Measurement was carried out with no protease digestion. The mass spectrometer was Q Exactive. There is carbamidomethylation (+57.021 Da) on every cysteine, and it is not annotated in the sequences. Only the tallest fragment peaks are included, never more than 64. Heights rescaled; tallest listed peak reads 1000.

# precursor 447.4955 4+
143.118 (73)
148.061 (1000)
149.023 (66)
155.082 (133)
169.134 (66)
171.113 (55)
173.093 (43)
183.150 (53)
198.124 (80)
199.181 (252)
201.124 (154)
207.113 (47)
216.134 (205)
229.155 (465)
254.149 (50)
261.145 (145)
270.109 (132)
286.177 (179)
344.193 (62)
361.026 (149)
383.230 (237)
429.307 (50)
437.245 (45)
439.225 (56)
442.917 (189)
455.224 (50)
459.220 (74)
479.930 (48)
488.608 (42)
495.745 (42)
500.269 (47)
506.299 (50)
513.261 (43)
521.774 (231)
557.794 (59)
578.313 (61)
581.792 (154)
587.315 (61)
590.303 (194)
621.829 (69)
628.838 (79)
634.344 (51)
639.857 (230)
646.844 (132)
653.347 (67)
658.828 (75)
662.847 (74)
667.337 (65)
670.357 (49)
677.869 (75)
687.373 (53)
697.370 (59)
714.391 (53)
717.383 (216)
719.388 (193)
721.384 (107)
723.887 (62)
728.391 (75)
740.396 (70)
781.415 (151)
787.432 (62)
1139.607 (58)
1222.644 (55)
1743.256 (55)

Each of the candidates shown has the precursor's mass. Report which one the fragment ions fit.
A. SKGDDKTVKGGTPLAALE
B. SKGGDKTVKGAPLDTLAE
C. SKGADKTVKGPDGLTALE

(C)
Tally of matched b and y ions: 5 for A, 4 for B and 9 for C.

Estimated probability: 0.99
Peak labels: 148.061: y1, 261.145: y2, 216.134: b2, 344.193: b4, 459.220: b5, 587.315: b6, 787.432: b8, 677.869: b14++, 728.391: b15++, 198.124: b2-H2O, 670.357: b7-H2O, 719.388: b15-H2O++, 270.109: internal-GPD, 286.177: internal-LTA